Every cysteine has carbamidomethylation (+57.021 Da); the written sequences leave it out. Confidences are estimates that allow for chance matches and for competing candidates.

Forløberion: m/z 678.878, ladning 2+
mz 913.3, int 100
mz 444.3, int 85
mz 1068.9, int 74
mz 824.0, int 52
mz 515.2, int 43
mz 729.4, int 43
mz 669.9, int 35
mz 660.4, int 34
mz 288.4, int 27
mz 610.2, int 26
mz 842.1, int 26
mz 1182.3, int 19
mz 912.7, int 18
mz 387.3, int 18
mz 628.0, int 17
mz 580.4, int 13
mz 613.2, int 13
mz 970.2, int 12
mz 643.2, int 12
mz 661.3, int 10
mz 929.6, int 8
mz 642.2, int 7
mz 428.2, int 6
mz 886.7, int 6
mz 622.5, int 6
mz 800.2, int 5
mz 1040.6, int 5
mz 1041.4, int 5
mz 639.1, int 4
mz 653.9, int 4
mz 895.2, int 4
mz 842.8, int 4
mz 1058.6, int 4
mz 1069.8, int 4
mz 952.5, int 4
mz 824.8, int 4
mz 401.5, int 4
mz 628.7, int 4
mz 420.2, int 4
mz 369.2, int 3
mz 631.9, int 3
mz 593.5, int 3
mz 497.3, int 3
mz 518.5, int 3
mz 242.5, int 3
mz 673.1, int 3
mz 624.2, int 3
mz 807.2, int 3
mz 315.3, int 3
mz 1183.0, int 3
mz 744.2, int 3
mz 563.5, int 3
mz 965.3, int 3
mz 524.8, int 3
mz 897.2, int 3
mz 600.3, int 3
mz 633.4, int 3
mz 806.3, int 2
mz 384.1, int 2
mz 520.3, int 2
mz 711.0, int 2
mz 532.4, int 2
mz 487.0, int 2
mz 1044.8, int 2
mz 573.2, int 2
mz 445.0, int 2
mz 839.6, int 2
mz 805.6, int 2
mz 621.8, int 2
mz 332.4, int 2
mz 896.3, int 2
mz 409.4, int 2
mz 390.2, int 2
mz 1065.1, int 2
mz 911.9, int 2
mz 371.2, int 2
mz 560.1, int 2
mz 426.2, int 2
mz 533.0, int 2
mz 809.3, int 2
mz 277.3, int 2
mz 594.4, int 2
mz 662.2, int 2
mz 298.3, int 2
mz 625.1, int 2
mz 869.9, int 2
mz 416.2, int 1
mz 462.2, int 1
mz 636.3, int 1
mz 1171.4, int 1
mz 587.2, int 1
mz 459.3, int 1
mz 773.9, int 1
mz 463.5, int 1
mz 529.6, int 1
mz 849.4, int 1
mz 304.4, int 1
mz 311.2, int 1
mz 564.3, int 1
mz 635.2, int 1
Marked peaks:
  288.4 y2+
  387.3 y3+
  444.3 y4+
  729.4 y7+
  929.6 y9+
  1058.6 y10+
  428.2 b4+
  628.0 b6+
  842.1 b8+
  913.3 b9+
  970.2 b10+
  1182.3 b12+
  369.2 y3-H2O+
  1040.6 y10-H2O+
  613.2 y12-H2O++
  610.2 b6-H2O+
  895.2 b9-H2O+
  952.5 b10-H2O+
  515.2 y5+ or b5+
  669.9 precursor-H2O++
Ranking:
1. [+42.0106]-AGQESLTLAGVLR | 0.99
Formula: C58H101N17O20
Taxon: Oryza sativa
Observed mass: 1355.741 Da

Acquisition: The analysed material came from Oryza sativa. The sample: material: undifferentiated cultured cells; extract: tryptic digest; fraction: SCX flow-through. Enzyme used for proteolysis: trypsin. The fragmentation method was CID, and the measurements were made on LTQ Orbitrap. Fragment m/z values are accurate only to about 0.5.